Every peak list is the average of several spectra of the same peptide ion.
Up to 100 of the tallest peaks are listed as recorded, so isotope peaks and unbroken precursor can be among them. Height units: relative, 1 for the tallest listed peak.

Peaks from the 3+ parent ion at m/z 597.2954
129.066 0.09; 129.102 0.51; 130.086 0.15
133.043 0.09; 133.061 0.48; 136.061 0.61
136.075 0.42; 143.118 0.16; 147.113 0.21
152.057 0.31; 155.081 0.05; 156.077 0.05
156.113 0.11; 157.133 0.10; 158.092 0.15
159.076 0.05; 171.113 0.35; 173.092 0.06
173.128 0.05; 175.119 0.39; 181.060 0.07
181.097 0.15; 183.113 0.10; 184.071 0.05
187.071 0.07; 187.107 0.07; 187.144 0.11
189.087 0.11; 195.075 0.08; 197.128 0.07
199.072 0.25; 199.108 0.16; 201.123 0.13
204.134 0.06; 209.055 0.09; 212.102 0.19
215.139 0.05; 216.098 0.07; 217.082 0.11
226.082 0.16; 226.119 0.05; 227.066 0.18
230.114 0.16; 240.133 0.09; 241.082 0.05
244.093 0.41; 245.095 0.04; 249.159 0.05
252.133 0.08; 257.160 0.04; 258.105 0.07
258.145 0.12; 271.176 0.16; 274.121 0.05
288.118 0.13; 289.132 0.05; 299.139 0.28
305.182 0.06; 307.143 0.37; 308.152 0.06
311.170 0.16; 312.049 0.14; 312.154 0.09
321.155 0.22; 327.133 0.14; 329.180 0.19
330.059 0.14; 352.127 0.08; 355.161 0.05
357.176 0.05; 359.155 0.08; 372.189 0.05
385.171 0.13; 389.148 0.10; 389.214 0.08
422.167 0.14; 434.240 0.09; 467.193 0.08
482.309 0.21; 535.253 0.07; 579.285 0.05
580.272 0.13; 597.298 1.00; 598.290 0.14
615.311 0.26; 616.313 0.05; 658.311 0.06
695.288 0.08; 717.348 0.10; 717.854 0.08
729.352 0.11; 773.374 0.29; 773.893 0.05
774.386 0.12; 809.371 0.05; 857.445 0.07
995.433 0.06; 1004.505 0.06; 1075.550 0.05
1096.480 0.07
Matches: {"DQLTQEAFKNPENQK": 0.99}
PTMs: none
Cleavages seen: 9 of 14
Order taken from the database: D1-Q2, T4-E6, P11-E12, N13-Q14
Matched peaks: y1-H2O (129.102), y1-NH3 (130.086), y1 (147.113), a2 (216.098), b2-H2O (226.082), b2-NH3 (227.066), b2 (244.093), b2 iso1 (245.095), y2-H2O (257.160), y2-NH3 (258.145), a3 (329.180), b3 (357.176), y3-NH3 (372.189), y3 (389.214), b10-H2O++ (579.285), parent+++ (597.298), y5 (615.311), y5 iso1 (616.313), y11-NH3++ (658.311), y12++ (717.348), y12++ iso1 (717.854), y6 (729.352), y13++ (773.893), y7 (857.445), y8 (1004.505), y9 (1075.550)

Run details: Source organism: Escherichia coli. Fragmentation method: HCD.